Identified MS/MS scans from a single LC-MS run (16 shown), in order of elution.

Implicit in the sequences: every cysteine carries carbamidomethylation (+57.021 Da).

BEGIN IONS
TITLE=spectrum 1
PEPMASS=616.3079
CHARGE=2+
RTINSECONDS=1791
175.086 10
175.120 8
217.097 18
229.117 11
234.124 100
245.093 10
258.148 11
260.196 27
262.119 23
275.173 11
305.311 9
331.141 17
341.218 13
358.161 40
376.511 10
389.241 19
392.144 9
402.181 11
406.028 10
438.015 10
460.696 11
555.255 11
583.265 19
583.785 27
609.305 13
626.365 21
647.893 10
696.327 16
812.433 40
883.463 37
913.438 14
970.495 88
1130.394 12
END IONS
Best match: NFSAGETHIQK (confidence 0.99)
Formula: C53H82N16O18
Matched intensity: 53%
Organism: Aquifex aeolicus
Peak identities: a(2) (234.124), b(2)-NH3 (245.093), y(2)-NH3 (258.148), b(2) (262.119), y(2) (275.173), b(3)-H2O (331.141), b(4)-H2O (402.181), y(5) (626.365), y(7) (812.433), y(8) (883.463), y(9) (970.495)

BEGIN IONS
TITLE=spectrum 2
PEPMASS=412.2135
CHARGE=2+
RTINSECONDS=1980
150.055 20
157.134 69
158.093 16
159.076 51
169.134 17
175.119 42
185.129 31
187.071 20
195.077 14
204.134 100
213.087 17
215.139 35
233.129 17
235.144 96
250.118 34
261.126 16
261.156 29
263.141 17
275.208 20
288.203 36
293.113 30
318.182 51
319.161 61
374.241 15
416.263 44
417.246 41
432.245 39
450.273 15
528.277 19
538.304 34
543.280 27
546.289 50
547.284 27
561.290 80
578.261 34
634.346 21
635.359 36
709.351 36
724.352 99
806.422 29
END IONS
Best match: VYEIDGK (confidence 0.99)
Formula: C37H58N8O13
Matched intensity: 35%
Organism: Aquifex aeolicus
Peak identities: y(2) (204.134), a(2) (235.144), b(2) (263.141), y(3) (319.161), y(4) (432.245), y(5)-H2O (543.280), y(5) (561.290), y(6) (724.352)

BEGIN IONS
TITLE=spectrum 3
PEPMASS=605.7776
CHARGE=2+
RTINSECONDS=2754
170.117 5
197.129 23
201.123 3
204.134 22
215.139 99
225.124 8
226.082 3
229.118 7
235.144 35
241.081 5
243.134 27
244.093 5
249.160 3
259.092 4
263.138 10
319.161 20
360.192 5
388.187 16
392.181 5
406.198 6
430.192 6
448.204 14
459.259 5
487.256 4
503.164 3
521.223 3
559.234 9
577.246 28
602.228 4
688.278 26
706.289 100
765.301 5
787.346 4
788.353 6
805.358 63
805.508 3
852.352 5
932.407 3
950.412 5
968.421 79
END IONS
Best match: EIYVEEEDGK (confidence 0.99)
Formula: C52H79N11O22
Matched intensity: 89%
Organism: Aquifex aeolicus
Peak identities: int VE-CO (201.123), y(2) (204.134), a(2) (215.139), b(2)-H2O (225.124), int VE (229.118), int YV-CO (235.144), int EE-H2O (241.081), b(2) (243.134), int EE (259.092), int YV (263.138), y(3) (319.161), b(3)-H2O (388.187), int YVE (392.181), b(3) (406.198), y(4)-H2O (430.192), y(4) (448.204), b(4)-H2O (487.256), int EEED (503.164), int YVEE (521.223), y(5)-H2O (559.234), y(5) (577.246), y(6)-H2O (688.278), y(6) (706.289), y(7)-H2O (787.346), y(7) (805.358), y(8)-H2O (950.412), y(8) (968.421)

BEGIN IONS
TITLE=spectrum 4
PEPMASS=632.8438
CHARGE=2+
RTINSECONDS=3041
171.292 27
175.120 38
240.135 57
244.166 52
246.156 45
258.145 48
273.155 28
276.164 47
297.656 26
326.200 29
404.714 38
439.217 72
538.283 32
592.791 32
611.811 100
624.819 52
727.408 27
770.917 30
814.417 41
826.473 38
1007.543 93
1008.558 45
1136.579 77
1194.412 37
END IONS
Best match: KEGVDVVVYEK (confidence 0.90)
Formula: C57H93N13O19
Matched intensity: 40%
Organism: Aquifex aeolicus
Peak identities: b(2)-H2O (240.135), b(2) (258.145), y(3) (439.217), y(4) (538.283), b(7) (727.408), b(8) (826.473), y(9) (1007.543), y(10) (1136.579)

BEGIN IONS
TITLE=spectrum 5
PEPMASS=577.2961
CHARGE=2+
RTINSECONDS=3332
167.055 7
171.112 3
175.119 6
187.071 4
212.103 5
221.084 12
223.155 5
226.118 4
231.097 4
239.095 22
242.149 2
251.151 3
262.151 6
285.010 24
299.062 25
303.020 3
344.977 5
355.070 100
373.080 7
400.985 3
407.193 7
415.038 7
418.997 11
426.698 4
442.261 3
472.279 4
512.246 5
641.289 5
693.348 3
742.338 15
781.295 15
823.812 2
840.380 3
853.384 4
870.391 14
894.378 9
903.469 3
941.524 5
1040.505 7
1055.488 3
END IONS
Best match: LGIQTESSYR (confidence 0.99)
Formula: C49H80N14O18
Matched intensity: 16%
Organism: Aquifex aeolicus
Peak identities: b(2) (171.112), y(1) (175.119), y(7)-H2O²⁺ (426.698), y(4) (512.246), y(5) (641.289), y(6) (742.338), y(7) (870.391), y(9) (1040.505)

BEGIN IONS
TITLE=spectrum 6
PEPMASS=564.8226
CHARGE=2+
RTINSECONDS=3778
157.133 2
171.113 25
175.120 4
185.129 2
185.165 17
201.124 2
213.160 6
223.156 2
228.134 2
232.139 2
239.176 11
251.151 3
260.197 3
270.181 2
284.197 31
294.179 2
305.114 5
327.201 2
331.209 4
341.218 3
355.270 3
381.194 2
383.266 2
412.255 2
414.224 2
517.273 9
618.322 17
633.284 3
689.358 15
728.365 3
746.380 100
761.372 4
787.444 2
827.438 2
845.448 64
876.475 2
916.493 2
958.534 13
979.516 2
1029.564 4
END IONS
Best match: VAIVGATGEVGR (confidence 0.99)
Formula: C48H85N15O16
Matched intensity: 88%
Organism: Aquifex aeolicus
Peak identities: int AI-CO (157.133), b(2) (171.113), y(1) (175.120), int AI (185.129), int IV-CO (185.165), int IV (213.160), int VGA (228.134), y(2) (232.139), int IVG (270.181), b(3) (284.197), y(3) (331.209), int AIVG (341.218), a(4) (355.270), b(4) (383.266), y(9)-H2O²⁺ (414.224), y(5) (517.273), y(6) (618.322), y(7) (689.358), y(8)-H2O (728.365), y(8) (746.380), y(9)-H2O (827.438), y(9) (845.448), y(10) (958.534), y(11) (1029.564)

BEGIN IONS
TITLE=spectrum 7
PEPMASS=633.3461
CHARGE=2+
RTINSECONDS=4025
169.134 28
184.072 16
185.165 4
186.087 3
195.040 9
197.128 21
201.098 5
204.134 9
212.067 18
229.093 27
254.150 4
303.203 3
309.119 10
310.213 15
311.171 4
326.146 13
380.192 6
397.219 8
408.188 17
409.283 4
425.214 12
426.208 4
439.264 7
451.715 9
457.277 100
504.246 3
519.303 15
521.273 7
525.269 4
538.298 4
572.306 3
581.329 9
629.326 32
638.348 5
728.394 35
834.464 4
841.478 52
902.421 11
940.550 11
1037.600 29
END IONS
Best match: NNPVLVGDPGVGK (confidence 0.99)
Formula: C55H92N16O18
Matched intensity: 86%
Organism: Aquifex aeolicus
Peak identities: int PV-CO (169.134), int PV (197.128), a(2) (201.098), y(2) (204.134), b(2)-NH3 (212.067), b(2) (229.093), int PGV (254.150), y(3) (303.203), b(3)-NH3 (309.119), int PVL (310.213), int NPV (311.171), b(3) (326.146), a(4) (397.219), b(4)-NH3 (408.188), int PVLV (409.283), b(4) (425.214), y(5) (457.277), y(11)²⁺ (519.303), b(5)-NH3 (521.273), b(5) (538.298), y(6) (572.306), int PVLVGD (581.329), y(7) (629.326), y(8) (728.394), y(9) (841.478), y(10) (940.550), y(11) (1037.600)

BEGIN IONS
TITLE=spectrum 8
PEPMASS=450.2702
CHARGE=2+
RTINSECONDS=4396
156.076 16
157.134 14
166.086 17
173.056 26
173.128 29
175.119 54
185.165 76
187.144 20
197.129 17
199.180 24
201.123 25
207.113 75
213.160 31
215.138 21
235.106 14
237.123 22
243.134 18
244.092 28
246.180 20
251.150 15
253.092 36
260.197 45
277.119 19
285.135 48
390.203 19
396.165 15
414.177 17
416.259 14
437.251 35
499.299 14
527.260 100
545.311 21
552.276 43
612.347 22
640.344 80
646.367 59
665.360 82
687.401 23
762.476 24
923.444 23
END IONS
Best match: HFEIIIK (confidence 0.99)
Formula: C44H70N10O10
Matched intensity: 28%
Organism: Aquifex aeolicus
Peak identities: y(2) (260.197), b(2) (285.135), int FEI (390.203), b(3)-H2O (396.165), b(3) (414.177), b(4) (527.260), a(5) (612.347), b(5) (640.344), y(6) (762.476)

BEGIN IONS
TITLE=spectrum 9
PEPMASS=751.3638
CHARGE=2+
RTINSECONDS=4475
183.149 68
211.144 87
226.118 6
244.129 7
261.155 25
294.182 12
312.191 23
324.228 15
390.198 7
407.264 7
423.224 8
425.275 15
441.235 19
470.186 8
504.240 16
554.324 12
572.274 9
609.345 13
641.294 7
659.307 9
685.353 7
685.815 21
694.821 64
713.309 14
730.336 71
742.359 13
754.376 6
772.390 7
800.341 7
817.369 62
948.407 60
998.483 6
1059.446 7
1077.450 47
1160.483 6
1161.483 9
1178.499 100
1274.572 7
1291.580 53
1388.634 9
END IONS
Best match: LPLTEMSPENENK (confidence 0.99)
Formula: C63H104N16O24S
Matched intensity: 94%
Organism: Aquifex aeolicus
Peak identities: a(2) (183.149), b(2) (211.144), y(2)-NH3 (244.129), y(2) (261.155), int PLT-H2O (294.182), int PLT (312.191), b(3) (324.228), y(3) (390.198), b(4)-H2O (407.264), b(4) (425.275), int PLTE (441.235), int PENE (470.186), y(4) (504.240), int PLTEM (572.274), int PLTEMS (659.307), b(6) (685.353), y(12)-H2O²⁺ (685.815), y(12)²⁺ (694.821), y(6)-NH3 (713.309), y(6) (730.336), precursor-H2O²⁺ (742.359), b(7)-H2O (754.376), b(7) (772.390), y(7)-NH3 (800.341), y(7) (817.369), y(8) (948.407), b(9) (998.483), y(9)-H2O (1059.446), y(9) (1077.450), y(10)-H2O (1160.483), y(10)-H2O M+1 (1161.483), y(10) (1178.499), y(11) (1291.580), y(12) (1388.634)

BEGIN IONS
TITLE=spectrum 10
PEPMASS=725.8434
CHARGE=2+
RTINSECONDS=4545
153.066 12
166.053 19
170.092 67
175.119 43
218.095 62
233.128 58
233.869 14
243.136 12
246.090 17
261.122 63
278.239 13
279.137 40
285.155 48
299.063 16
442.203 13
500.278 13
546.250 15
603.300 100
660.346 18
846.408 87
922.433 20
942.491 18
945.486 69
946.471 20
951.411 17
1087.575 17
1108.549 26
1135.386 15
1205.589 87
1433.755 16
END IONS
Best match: NMPYVGESAFAHK (confidence 0.90)
Formula: C65H95N17O19S
Matched intensity: 57%
Organism: Aquifex aeolicus
Peak identities: a(2) (218.095), int PY-CO (233.128), b(2) (246.090), int PY (261.122), y(11)²⁺ (603.300), y(6) (660.346), y(8) (846.408), y(9) (945.486), y(10) (1108.549), y(11) (1205.589)

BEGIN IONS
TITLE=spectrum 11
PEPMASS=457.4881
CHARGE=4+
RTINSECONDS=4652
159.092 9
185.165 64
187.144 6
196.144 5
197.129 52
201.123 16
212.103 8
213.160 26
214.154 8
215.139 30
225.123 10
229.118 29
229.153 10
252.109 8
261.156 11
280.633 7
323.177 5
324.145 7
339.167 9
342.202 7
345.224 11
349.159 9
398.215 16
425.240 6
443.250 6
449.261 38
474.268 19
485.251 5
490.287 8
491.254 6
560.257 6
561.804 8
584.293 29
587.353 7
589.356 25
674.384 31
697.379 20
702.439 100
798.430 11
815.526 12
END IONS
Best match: EINPNHPNLTIWHNK (confidence 0.90)
Formula: C82H123N25O23
Matched intensity: 23%
Organism: Aquifex aeolicus
Peak identities: imm(W) (159.092), a(2) (215.139), b(2)-H2O (225.123), y(2) (261.156), b(3)-H2O (339.167), y(3) (398.215), int PNHPN (560.257), y(9)²⁺ (561.804), y(4) (584.293), y(5) (697.379), y(6) (798.430)

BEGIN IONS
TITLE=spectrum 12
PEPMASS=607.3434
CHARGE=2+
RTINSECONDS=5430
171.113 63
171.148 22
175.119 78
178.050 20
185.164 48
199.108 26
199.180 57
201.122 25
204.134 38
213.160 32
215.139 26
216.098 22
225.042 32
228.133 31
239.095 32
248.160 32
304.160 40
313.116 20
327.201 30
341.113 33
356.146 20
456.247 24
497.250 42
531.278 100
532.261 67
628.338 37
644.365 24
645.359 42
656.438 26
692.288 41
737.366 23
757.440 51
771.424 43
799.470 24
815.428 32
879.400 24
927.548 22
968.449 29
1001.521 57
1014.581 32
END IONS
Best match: IVNELIIDER (confidence 0.99)
Formula: C53H92N14O18
Matched intensity: 26%
Organism: Aquifex aeolicus
Peak identities: y(1) (175.119), a(2) (185.164), b(2) (213.160), y(2) (304.160), b(3) (327.201), b(4) (456.247), y(5)-NH3 (628.338), y(5) (645.359), y(8) (1001.521)
Likely co-fragmented peptide: TPSGIIIPDTAK (2+, m/z 606.85): b(2) (199.108), y(5) (531.278), y(6) (644.365), y(7) (757.440), y(9) (927.548), y(10) (1014.581)

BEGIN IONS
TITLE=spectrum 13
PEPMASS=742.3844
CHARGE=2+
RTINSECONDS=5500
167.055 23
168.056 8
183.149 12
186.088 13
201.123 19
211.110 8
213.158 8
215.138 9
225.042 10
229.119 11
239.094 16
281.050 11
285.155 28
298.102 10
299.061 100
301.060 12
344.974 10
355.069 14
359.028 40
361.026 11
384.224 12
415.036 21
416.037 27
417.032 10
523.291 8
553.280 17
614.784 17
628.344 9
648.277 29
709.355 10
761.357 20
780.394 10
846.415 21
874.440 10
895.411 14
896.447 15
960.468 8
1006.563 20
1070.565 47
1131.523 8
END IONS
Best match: EVGQPVIIPGDM(ox)GR (confidence 0.90)
Formula: C63H106N18O21S
Matched intensity: 27%
Organism: Aquifex aeolicus
Peak identities: a(2) (201.123), b(2)-H2O (211.110), b(2) (229.119), int VGQ (285.155), y(6) (648.277), y(7) (761.357), y(8) (874.440), y(10)-CH4SO (1006.563), y(10) (1070.565)

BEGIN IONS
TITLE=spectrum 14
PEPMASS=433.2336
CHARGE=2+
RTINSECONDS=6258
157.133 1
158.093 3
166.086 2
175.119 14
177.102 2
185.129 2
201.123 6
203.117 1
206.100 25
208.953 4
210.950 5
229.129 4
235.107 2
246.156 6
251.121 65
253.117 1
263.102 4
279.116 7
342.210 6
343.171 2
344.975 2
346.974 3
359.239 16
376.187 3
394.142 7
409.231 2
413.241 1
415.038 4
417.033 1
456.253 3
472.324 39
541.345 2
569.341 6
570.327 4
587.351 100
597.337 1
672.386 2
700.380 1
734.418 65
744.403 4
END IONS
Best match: MFDILAR (confidence 0.99)
Formula: C39H64N10O10S
Matched intensity: 83%
Organism: Aquifex aeolicus
Peak identities: int LA-CO (157.133), y(1)-NH3 (158.093), y(1) (175.119), int LA (185.129), y(2)-NH3 (229.129), int FD-CO (235.107), y(2) (246.156), a(2) (251.121), int FD (263.102), b(2) (279.116), y(3)-NH3 (342.210), y(3) (359.239), int FDI (376.187), b(3) (394.142), int DILA (413.241), y(4) (472.324), y(5)-H2O (569.341), y(5)-NH3 (570.327), y(5) (587.351), y(6) (734.418)

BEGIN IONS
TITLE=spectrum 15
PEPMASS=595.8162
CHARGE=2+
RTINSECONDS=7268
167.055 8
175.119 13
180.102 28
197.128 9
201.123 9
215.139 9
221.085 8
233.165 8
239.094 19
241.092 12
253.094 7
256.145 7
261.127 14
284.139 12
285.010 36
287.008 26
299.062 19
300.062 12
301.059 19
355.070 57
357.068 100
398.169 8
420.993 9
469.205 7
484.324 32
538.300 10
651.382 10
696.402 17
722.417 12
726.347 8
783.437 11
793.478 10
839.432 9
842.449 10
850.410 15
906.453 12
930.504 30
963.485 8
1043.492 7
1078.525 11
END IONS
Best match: LM(ox)FSPDPLVR (confidence 0.99)
Formula: C54H87N13O15S
Matched intensity: 19%
Organism: Aquifex aeolicus
Peak identities: y(1) (175.119), b(2)-CH4SO (197.128), b(2) (261.127), y(4) (484.324), y(6) (696.402), y(7) (783.437), y(8) (930.504)

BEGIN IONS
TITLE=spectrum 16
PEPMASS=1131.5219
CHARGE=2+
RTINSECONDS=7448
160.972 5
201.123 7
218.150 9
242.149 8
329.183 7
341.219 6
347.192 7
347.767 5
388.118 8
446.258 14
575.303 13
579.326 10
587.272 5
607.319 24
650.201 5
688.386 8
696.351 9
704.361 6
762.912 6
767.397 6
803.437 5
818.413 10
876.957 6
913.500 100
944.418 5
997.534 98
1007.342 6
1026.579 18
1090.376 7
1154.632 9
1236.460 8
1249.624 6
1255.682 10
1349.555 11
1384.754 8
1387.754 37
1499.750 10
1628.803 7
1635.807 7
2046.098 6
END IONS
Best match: DLEEM(ox)EDETQLPQLEVEAK (confidence 0.99)
Formula: C94H152N22O40S
Matched intensity: 52%
Organism: Aquifex aeolicus
Peak identities: a(2) (201.123), y(2) (218.150), int QL (242.149), y(3)-H2O (329.183), y(3) (347.192), y(4) (446.258), y(5) (575.303), y(6) (688.386), int PQLEVE (696.351), y(8) (913.500), y(16)-NH3²⁺ (944.418), b(8) (1007.342), y(9) (1026.579), b(9)-H2O (1090.376), y(10) (1154.632), b(10) (1236.460), y(11) (1255.682), b(11) (1349.555), y(12) (1384.754), y(13) (1499.750), y(14) (1628.803)

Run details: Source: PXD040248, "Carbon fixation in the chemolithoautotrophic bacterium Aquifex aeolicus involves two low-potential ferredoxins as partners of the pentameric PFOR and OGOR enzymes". The sample material stems from Aquifex aeolicus. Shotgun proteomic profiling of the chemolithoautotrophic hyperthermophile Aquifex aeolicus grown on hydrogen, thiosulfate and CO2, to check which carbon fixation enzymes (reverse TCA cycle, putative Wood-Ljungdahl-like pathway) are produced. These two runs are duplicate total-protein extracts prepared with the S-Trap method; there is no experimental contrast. Sample details: strain: VF5; material: cells; medium: SME mineral medium with thiosulfate under H2/CO2; time: late exponential phase; extract: total protein extract (5% SDS), S-Trap digestion. Cleaved with trypsin. Tandem mass spectra were obtained on Q Exactive by means of HCD fragmentation.